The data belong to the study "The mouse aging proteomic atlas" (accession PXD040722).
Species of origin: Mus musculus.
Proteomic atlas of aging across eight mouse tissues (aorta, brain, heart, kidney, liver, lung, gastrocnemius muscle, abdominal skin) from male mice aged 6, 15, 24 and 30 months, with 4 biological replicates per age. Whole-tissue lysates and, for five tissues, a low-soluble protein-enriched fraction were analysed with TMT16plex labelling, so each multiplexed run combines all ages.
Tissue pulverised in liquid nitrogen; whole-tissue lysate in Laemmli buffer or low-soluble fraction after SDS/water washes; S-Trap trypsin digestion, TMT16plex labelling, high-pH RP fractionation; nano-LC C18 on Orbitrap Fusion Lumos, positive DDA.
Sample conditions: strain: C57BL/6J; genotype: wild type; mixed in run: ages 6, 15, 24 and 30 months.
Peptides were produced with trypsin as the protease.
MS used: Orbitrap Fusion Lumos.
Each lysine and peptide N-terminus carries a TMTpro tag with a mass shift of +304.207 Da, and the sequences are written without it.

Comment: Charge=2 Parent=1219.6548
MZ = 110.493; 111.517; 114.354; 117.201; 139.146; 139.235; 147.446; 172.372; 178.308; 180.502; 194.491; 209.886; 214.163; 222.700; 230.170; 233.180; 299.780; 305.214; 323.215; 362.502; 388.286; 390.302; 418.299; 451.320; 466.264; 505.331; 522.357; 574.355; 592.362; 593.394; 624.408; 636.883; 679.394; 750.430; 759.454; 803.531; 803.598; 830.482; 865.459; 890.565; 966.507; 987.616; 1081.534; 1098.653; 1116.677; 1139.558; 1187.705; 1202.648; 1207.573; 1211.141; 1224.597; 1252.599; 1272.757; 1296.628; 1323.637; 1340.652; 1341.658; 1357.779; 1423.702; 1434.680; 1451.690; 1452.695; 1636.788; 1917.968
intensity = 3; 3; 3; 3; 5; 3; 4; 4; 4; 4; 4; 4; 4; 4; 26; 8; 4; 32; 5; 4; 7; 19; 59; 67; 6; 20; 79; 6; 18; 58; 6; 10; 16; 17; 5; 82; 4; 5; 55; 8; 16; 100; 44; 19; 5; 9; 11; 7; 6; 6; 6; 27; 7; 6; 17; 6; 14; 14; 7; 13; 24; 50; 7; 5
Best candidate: LSSSADTN[Deamidated]GNAQPSPLAAK
Conf.: 0.99
Modified residues: deamidation on N8; Elemental formula: C91[13C]14H174N24[15N]4O37; Calculated monoisotopic mass: 2437.2946 Da; Intensity explained: 76%; Bond coverage: 16 of 18; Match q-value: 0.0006; Protein: Sorbin and SH3 domain-containing protein 1 (Sorbs1, Q62417); Protein positions: 83-101; Observed mass: 2437.295 Da
Matched peaks: 305.214 cleaved tag | 390.302 a1+ | 418.299 b1+ | 451.320 y1+ | 466.264 internal-PSPLA | 505.331 b2+ | 522.357 y2+ | 574.355 b3-H2O+ | 592.362 b3+ | 593.394 y3+ | 679.394 b4+ | 750.430 b5+ | 803.531 y5+ | 865.459 b6+ | 890.565 y6+ | 966.507 b7+ | 987.616 y7+ | 1081.534 b8+ | 1098.653 y8-NH3+ | 1211.141 precursor-NH3++ | 1224.597 a10+ | 1252.599 b10+ | 1323.637 b11+ | 1357.779 y11+ | 1423.702 a12+ | 1434.680 b12-NH3+ | 1451.690 b12+